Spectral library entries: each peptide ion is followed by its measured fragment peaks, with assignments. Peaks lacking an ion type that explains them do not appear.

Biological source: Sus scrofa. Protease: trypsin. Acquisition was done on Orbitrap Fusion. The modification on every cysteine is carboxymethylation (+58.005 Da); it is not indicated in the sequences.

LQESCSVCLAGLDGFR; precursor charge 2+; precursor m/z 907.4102
225.124: 22 <b2-NH3>; 242.150: 42 <b2>; 371.193: 26 <b3>; 379.208: 51 <y3>; 664.338: 65 <y6>;
735.381: 47 <y7>; 841.868: 28 <y15-H2O++>; 1009.479: 100 <y9>; 1195.571: 34 <y11>; 1356.583: 43 <y12>;
1443.630: 50 <y13>; 1572.670: 65 <y14>
Confidence: 99%

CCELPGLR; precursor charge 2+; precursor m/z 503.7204
102.054: 5 <imm E>; 134.026: 8 <a1>; 175.118: 6 <y1>; 221.642: 7 <y4++>; 295.041: 28 <a2>;
305.025: 6 <b2-H2O>; 323.036: 17 <b2>; 345.223: 5 <y3>; 425.251: 4 <y4-NH3>; 434.067: 7 <b3-H2O>;
442.277: 100 <y4>; 452.079: 26 <b3>; 555.360: 20 <y5>; 684.403: 31 <y6>; 845.419: 6 <y7>
Confidence: 99%